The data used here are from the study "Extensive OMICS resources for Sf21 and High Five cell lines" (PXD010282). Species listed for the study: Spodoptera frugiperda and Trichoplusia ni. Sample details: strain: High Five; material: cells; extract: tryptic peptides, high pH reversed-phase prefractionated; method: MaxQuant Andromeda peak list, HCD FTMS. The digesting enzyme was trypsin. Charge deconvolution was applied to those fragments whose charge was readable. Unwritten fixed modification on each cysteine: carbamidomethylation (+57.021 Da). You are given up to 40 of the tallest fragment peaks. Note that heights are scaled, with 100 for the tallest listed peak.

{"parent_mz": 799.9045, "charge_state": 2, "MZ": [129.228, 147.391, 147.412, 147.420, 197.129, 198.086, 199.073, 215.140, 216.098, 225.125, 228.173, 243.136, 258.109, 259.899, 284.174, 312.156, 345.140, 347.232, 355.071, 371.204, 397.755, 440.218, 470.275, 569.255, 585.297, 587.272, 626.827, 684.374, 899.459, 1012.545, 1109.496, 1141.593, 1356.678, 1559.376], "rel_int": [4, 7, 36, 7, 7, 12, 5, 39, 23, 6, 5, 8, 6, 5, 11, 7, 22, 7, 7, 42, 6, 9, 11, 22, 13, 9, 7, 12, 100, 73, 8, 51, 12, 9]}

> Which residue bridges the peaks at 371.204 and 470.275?
Peak-to-peak difference 99.071; matches valine (V), residue mass 99.068.

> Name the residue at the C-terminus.
Lysine [K].

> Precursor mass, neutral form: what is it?
With 1.00728 as the proton mass, (m/z − 1.00728) × 2 = 1597.794 Da.

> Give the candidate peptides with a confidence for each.
ELSQELTNVDVSHK
Probability: 0.99
Runners-up: none

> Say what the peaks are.
899.459: y8
1012.545: y9
1141.593: y10
371.204: y3
215.140: a2
216.098: int(SQ)
345.140: int(SQE)
569.255: b5-H2O
585.297: y5
198.086: int(SQ-H2O)
684.374: y6
1356.678: y12
284.174: y2
470.275: y4
587.272: b5
440.218: b4-H2O
243.136: b2
626.827: y11-NH3++
312.156: b3-H2O
258.109: int(QE)
225.125: b2-H2O